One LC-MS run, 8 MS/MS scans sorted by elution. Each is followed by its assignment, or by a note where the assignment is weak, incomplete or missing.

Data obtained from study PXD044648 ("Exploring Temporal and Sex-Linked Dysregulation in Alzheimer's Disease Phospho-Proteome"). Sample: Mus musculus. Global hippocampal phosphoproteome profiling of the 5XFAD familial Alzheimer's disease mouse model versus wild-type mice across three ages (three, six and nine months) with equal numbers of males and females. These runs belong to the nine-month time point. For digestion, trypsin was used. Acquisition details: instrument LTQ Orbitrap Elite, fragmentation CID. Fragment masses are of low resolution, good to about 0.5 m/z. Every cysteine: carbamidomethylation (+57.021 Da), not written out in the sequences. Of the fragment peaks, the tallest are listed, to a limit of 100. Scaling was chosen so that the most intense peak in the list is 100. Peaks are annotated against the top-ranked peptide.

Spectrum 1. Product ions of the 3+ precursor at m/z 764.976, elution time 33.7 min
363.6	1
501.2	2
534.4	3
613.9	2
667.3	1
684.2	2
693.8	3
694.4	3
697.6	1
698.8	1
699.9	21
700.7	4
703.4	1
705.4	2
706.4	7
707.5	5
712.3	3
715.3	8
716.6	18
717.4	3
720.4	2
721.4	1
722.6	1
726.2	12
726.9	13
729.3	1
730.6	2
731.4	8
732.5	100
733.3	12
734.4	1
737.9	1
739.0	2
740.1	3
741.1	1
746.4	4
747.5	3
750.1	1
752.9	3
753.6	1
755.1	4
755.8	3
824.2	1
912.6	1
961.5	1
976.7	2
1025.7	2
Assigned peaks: b9(2+) 534.4, b19(3+) 716.6, b7-H3PO4 or y13-H2O(2+) 726.2, precursor-H3PO4(3+) 732.5
Peptide candidates: {"RGGRDS[Phospho]DQDS[Phospho]AEEGTAEKPK": 0.85}
Bond coverage: 2 of 19
From protein: F-box/LRR-repeat protein 3 (Fbxl3, Q8C4V4)
Residues the ladder does not order: R1-D9, S10-P19

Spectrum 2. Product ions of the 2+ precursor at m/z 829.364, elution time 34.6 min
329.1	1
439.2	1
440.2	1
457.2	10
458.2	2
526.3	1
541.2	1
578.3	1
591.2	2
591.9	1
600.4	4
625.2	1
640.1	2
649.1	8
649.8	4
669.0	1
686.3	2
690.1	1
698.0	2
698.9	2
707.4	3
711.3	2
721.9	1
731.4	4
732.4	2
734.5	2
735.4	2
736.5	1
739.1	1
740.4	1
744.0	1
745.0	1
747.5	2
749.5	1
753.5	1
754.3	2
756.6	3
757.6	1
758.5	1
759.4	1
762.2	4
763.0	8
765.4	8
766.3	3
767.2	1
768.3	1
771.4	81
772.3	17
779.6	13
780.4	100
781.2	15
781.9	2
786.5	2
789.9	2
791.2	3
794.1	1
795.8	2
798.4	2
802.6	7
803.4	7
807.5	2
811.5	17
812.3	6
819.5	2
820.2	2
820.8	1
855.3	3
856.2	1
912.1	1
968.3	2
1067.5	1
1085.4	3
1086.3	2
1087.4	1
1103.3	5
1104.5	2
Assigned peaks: y4 457.2, y8 855.3, y12(2+) 649.1, y14(2+) +GD 735.4, y12-H3PO4(2+) 600.4, b12-H3PO4 1103.3, precursor-H3PO4(2+) 780.4, precursor-H2O(2+) 820.2, y4 13C 458.2, y8 13C 856.2, b12-H3PO4 13C 1104.5
Peptide candidates: {"STGDSQNLGSSS[Phospho]PGRK": 0.90, "STGDSQNLGSS[Phospho]SPGRK": 0.05}
Bond coverage: 4 of 15
From protein: Growth arrest-specific protein 7 (Gas7, Q60780)
Residues the ladder does not order: S1-T2, G3-D4, S5-L8, G9-S12, P13-K16

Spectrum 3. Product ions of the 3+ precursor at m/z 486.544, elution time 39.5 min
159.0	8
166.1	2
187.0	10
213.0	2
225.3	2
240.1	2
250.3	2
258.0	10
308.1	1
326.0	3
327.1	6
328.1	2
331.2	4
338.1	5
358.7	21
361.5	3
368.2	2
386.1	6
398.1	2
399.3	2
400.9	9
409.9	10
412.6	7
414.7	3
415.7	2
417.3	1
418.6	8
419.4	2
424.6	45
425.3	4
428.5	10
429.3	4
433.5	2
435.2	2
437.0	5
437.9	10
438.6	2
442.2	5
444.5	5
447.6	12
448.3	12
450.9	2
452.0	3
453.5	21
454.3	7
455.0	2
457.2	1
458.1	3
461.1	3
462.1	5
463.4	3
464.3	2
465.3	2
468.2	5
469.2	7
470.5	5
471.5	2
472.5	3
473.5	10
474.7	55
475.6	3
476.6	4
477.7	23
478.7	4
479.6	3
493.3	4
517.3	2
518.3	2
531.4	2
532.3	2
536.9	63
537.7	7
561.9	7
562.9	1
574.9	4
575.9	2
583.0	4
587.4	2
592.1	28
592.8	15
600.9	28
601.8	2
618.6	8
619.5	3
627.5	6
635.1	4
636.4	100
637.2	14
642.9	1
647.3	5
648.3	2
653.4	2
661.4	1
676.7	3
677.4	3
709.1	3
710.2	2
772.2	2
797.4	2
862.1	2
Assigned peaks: y2 +RR 331.2, y7(2+) 409.9, y9(2+) +SS[Phospho] 536.9, y10(2+) +Q 600.9, y11(2+) +A 636.4, y11(3+) 424.6, y12(3+) +A 448.3, b2 +DA 187.0, b3 +A 258.0, b4 +Q 386.1, b3-H2O 240.1, a2 159.0, y7-H2O(2+) or y10(3+) 400.9
Peptide candidates: {"DAAQSS[Phospho]PAFGDRR": 0.90, "DAAQS[Phospho]SPAFGDRR": 0.05}
Bond coverage: 6 of 12
From protein: Delta-aminolevulinic acid dehydratase (Alad, P10518)
Residues the ladder does not order: S5-S6, P7-D11

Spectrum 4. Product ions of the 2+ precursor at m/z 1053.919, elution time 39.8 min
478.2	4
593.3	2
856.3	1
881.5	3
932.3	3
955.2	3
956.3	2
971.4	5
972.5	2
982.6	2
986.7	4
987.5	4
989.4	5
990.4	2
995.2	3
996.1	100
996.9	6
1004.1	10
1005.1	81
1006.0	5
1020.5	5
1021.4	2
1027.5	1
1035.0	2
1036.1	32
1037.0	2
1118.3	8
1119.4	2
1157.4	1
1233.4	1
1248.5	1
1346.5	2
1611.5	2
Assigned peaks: y4 478.2, y5 +D 593.3, y8 +TAS[Phospho] 932.3, y10 +GE 1118.3, y16(2+) 881.5, b9 989.4, y10-H3PO4 1020.5, y12-H3PO4 1248.5, b9-H2O 971.4, precursor-H3PO4(2+) 1005.1, b9 13C 990.4, y10-H3PO4 13C 1021.4, y10 13C 1119.4
Peptide candidates: {"ESESEAKLDGETAS[Phospho]DSESR": 0.50, "ESESEAKLDGET[Phospho]ASDSESR": 0.40}
From protein: Phosphatidate cytidylyltransferase 2 (Cds2, Q99L43)

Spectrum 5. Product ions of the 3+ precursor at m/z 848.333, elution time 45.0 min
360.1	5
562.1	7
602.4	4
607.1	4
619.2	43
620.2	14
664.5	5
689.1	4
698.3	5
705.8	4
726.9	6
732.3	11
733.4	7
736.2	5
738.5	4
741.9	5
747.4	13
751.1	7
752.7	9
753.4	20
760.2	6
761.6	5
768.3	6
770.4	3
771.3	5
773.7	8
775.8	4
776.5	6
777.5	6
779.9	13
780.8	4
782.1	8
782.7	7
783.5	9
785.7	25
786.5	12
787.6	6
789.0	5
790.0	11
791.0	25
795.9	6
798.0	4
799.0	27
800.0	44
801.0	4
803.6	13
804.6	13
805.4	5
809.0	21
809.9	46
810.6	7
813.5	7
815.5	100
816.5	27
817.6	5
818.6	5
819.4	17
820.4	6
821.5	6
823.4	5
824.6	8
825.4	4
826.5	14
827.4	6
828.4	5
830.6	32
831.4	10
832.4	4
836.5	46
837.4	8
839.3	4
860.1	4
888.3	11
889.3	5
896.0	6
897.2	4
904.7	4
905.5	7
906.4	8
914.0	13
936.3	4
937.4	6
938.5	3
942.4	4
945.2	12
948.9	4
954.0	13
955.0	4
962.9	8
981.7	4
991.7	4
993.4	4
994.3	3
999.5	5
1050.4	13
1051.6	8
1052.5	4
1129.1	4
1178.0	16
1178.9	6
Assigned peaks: y5 562.1, y6 +G 619.2, y7 +L 732.3, y10 +SSS 993.4, y11 +G 1050.4, y21(3+) 753.4, y22(2+) +P 1178.0, y22(3+) 785.7, b7 768.3, b13(2+) 747.4, b14-H3PO4(2+) 726.9, b15-H3PO4(2+) 770.4, b18-H3PO4(2+) 914.0, b18-H2O(2+) 954.0, b20-H3PO4(2+) 999.5, y8 or b15(2+) 819.4, y17(2+) or y9-H2O 888.3, precursor-H3PO4(3+) 815.5, y6 13C 620.2, y11 13C 1051.6
Peptide candidates: {"STPES[Phospho]GESDKES[Phospho]VGSSSLGNEGSR": 0.55, "S[Phospho]TPESGESDKES[Phospho]VGSSSLGNEGSR": 0.20, "ST[Phospho]PESGESDKES[Phospho]VGSSSLGNEGSR": 0.20}
From protein: OTU domain-containing protein 7B (Otud7b, B2RUR8)

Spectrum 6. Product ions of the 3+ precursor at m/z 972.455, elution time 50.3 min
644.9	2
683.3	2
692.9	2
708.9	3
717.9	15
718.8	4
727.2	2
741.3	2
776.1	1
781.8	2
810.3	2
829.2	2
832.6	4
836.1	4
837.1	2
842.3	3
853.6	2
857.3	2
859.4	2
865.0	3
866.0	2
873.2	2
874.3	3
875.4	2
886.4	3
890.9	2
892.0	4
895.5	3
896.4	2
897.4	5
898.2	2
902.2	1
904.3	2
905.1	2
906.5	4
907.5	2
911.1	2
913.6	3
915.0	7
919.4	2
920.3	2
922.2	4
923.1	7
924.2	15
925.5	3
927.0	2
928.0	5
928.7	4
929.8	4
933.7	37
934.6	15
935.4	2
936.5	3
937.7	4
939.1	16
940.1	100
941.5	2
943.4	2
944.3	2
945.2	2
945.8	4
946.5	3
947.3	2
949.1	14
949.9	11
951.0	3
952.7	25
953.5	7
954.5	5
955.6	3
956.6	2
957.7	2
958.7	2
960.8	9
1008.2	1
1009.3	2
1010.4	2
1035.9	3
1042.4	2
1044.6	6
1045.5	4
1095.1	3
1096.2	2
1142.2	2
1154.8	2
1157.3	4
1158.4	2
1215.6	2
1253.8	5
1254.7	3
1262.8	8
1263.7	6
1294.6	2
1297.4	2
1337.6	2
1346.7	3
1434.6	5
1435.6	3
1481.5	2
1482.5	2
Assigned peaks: y7 895.5, y8 +D 1010.4, y12(2+) 717.9, y14(2+) +TK 832.6, y18(2+) 1044.6, y19(2+) +T 1095.1, y22(2+) +PTH 1262.8, b8 925.5, b24(3+) 924.2, precursor-H3PO4(3+) 940.1, y7 13C 896.4
Peptide candidates: {"SHS[Phospho]PTHTPTPETKPPTEDELHQQIK": 0.70, "S[Phospho]HSPTHTPTPETKPPTEDELHQQIK": 0.25}
From protein: Regulator of G-protein signaling 7 (Rgs7, O54829)

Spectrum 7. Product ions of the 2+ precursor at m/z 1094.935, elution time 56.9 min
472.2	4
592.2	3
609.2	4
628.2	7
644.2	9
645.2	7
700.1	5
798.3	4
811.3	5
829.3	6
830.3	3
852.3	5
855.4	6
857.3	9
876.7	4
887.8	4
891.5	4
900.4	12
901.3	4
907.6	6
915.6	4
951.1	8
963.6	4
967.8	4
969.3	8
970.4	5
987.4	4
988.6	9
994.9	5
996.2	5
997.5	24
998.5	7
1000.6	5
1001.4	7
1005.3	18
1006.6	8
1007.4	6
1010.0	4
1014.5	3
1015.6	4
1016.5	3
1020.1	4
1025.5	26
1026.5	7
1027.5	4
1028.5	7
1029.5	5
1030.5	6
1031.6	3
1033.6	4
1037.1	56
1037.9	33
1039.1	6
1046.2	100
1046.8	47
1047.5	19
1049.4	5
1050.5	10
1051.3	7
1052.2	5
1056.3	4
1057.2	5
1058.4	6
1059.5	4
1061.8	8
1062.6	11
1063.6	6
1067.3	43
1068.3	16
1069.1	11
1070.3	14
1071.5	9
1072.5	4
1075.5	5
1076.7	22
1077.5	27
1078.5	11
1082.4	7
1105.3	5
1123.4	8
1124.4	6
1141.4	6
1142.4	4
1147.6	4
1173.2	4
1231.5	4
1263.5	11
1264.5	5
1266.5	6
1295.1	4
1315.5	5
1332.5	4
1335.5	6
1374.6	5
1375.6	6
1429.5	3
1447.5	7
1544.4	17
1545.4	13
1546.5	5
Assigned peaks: y6 644.2, y7 +S[Phospho] 811.3, y9 +PP 1005.3, y16(2+) 900.4, y17(2+) +T 951.1, b9 857.3, y9-H2O 987.4, b7-NH3 628.2, b12-H2O 1263.5, a9 829.3, y13 or b15-H3PO4 1544.4, precursor-H3PO4(2+) 1046.2, b12-H2O 13C 1264.5
Peptide candidates: {"NSSTGPTPDCS[Phospho]PPS[Phospho]PDTALK": 0.90}
Bond coverage: 6 of 19
From protein: Ankyrin repeat and sterile alpha motif domain-containing protein 1B (Anks1b, Q8BIZ1)
Residues the ladder does not order: N1-S3, G5-D9, C10-S11, P15-K20

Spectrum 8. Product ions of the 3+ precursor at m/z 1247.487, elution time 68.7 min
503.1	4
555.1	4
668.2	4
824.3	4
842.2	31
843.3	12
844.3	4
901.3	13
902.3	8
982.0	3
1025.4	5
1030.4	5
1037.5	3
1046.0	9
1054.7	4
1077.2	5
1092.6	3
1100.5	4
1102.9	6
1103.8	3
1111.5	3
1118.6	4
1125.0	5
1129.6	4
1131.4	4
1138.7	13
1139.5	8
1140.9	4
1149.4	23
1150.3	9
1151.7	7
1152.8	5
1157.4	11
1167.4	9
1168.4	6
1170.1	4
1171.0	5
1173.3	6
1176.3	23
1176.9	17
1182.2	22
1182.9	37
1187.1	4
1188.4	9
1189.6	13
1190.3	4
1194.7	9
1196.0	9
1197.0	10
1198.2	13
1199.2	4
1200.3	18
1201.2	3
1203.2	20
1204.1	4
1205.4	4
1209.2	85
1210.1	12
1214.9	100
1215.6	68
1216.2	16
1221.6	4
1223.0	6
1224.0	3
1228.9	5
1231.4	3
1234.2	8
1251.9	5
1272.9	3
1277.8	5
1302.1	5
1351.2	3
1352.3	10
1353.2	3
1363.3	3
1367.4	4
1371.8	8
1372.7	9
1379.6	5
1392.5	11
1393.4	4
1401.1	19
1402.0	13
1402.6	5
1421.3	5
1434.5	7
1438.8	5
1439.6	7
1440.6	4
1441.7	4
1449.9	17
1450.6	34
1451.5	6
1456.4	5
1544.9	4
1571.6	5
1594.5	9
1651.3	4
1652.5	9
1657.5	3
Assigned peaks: y4 503.1, y8 901.3, y9 +E 1030.4, y14 1571.6, y25(2+) 1449.9, y29(2+) 1651.3, b5 555.1, b8 +ATD 842.2, b15 1594.5, y11-H3PO4 1200.3, y12-H2O 1367.4, y13-H3PO4 1402.6, y20-H3PO4(2+) 1102.9, y21-H3PO4(2+) 1196.0, y24-H2O(2+) 1392.5, b21-H3PO4(2+) 1129.6, b22-H3PO4(2+) 1173.3, b25-H3PO4(2+) 1371.8, y31(3+) or b32(3+) 1189.6, precursor-H3PO4(3+) 1214.9, b8 13C 843.3, y8 13C 902.3, y11-H3PO4 13C 1201.2
Peptide candidates: {"SSHQDATDPEALWGVHQT[Phospho]EADSTS[Phospho]EGPEDEAQR": 0.35, "SSHQDATDPEALWGVHQTEADS[Phospho]TS[Phospho]EGPEDEAQR": 0.20, "SSHQDATDPEALWGVHQT[Phospho]EADS[Phospho]TSEGPEDEAQR": 0.15, "SSHQDATDPEALWGVHQT[Phospho]EADST[Phospho]SEGPEDEAQR": 0.10}